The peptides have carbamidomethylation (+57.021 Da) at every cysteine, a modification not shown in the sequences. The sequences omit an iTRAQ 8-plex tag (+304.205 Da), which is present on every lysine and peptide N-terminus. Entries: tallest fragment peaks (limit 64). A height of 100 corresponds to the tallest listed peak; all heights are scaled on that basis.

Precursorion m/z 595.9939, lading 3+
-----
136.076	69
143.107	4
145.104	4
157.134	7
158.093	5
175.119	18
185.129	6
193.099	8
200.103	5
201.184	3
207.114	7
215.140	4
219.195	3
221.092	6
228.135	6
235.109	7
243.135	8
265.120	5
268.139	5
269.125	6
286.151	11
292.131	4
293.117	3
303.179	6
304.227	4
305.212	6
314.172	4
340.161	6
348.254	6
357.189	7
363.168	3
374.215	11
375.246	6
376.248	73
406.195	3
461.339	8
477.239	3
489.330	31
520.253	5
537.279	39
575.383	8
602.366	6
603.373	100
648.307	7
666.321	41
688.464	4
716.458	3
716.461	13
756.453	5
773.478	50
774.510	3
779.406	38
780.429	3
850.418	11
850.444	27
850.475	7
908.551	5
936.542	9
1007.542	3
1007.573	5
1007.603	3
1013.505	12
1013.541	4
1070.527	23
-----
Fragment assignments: 136.076 [imm(Y)] | 157.134 [internal AL-CO] | 158.093 [y1-NH3] | 175.119 [y1] | 185.129 [internal AL] | 193.099 [internal GY-CO] | 200.103 [internal AQ] | 207.114 [internal YA-CO] | 215.140 [internal LE-CO] | 221.092 [internal GY] | 228.135 [internal LN] | 235.109 [internal YA] | 243.135 [internal LE] | 286.151 [y2-NH3] | 292.131 [internal GYA] | 303.179 [y2] | 305.212 [whole tag] | 314.172 [internal ALE] | 348.254 [a1] | 357.189 [y3-NH3] | 363.168 [internal YAQ] | 374.215 [y3] | 376.248 [b1] | 406.195 [internal LEY] | 461.339 [a2] | 489.330 [b2] | 520.253 [y4-NH3] | 537.279 [y4] | 575.383 [a3] | 603.373 [b3] | 648.307 [y5-H2O] | 666.321 [y5] | 688.464 [a4] | 716.461 [b4] | 756.453 [b5-NH3] | 773.478 [b5] | 779.406 [y6] | 850.444 [y7] | 908.551 [a6] | 936.542 [b6] | 1007.573 [b7] | 1013.505 [y8] | 1070.527 [y9]
Match: ALNLGYALEYAQR
ID confidence: 99%
PTMs: only the fixed ones; Monoisotopic mass: 1784.9728 Da; Error: -7.2 ppm; Intensity explained: 88%; Cleavages seen: 12 of 12; Protein: Collagen type VI alpha 3 chain (COL6A3, A0ABI7X184); Protein's organism: Felis catus; Neutral mass: 1784.960 Da; Order taken from the database: none

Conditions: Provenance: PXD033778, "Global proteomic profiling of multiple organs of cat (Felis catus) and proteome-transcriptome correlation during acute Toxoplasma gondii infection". The sample under study is from Felis catus. Experimental condition: time: 7 days post-infection. The peptides result from digestion with trypsin. Measured on TripleTOF 5600.